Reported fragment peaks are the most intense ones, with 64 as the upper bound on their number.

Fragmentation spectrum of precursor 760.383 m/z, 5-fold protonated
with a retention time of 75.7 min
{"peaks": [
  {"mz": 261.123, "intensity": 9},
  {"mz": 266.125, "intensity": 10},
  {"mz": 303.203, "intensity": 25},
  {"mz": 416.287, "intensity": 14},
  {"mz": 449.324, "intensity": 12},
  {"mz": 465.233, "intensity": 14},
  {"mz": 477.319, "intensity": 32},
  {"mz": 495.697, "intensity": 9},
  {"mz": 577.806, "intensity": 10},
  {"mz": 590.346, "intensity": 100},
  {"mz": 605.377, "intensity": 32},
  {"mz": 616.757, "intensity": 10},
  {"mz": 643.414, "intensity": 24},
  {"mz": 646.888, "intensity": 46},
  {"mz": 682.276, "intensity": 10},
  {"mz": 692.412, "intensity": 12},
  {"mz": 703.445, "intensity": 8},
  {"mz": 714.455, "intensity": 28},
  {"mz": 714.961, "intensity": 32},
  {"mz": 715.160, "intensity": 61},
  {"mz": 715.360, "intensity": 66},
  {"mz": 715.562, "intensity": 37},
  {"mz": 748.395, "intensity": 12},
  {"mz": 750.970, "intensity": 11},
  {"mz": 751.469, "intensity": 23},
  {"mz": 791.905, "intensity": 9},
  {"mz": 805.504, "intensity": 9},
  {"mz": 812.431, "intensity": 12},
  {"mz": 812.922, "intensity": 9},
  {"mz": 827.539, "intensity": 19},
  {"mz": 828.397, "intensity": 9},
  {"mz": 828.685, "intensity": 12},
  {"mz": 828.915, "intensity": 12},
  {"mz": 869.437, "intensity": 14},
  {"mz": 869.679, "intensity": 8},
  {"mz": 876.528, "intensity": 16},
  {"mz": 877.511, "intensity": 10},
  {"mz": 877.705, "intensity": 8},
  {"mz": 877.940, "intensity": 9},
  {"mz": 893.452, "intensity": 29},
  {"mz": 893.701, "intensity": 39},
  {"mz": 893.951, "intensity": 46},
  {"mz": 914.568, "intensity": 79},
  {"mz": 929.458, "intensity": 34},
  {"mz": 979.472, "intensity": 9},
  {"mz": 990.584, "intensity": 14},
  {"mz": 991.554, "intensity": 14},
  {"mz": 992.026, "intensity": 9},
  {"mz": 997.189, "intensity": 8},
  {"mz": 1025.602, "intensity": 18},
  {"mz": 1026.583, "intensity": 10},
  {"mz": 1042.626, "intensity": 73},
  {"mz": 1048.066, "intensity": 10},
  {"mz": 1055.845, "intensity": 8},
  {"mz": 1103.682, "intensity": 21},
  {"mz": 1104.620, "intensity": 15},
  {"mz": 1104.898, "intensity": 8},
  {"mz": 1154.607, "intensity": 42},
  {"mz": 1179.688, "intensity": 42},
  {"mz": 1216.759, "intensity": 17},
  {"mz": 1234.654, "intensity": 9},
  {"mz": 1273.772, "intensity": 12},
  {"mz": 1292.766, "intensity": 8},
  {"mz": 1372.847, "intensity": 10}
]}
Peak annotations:
mz,ion
715.360,y30^5 iso2
715.160,y30^5 iso1
1154.607,y10
715.562,y30^5 iso3
929.458,y8
714.961,y30^5
1104.620,y19^2
465.233,y8^2
812.431,y14^2
1048.066,y18^2
577.806,y10^2
1234.654,y21^2
997.189,y25^3
Peptide call: INPYM[+15.9949]SSPC[+71.0371]HIEMILTEKEQIVPKPEEEVAQK (0.25); or INPYMSSPC[+71.0371]HIEM[+15.9949]ILTEKEQIVPKPEEEVAQK (0.10)
Localization is not certain.
Neutral mass: 3796.879 Da

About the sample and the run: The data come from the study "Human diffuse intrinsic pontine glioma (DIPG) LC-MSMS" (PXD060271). Organism(s): Homo sapiens. The sample: material: cells; extract: anti-Flag immunoprecipitation. The proteins underwent trypsin digestion. Instrument: Q Exactive HF, HCD.